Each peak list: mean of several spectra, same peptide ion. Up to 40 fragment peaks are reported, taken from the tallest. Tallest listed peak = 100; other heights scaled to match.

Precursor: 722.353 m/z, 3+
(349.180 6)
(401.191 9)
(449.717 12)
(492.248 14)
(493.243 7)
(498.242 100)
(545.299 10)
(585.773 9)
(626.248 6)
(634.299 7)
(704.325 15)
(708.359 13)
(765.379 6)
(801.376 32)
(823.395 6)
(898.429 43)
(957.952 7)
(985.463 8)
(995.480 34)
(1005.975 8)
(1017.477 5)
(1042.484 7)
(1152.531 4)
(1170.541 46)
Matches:
1. GPPPPVYGGYGQPPPPDPYGR (very high, 99%)
PTMs: none; Calculated mass: 2164.0378 Da; Matched intensity: 90%; Bond coverage: 12 of 20; Order not shown by the fragments: G1-P2, P5-V6, G9-Y10, P16-D17, P18-R21
What each peak is:
(349.180 6) [b4]
(401.191 9) [y7^2]
(449.717 12) [y8^2]
(492.248 14) [y4]
(493.243 7) [y4 isotope]
(498.242 100) [y9^2]
(545.299 10) [b6]
(585.773 9) [?]
(626.248 6) [?]
(634.299 7) [?]
(704.325 15) [y6]
(708.359 13) [b7]
(765.379 6) [b8]
(801.376 32) [y7]
(823.395 6) [?]
(898.429 43) [y8]
(957.952 7) [?]
(985.463 8) [b10]
(995.480 34) [y9]
(1005.975 8) [y19^2]
(1017.477 5) [?]
(1042.484 7) [b11]
(1152.531 4) [b12-18]
(1170.541 46) [b12]

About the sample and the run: Taxon: Zea mays. Fragmentation was done with CID.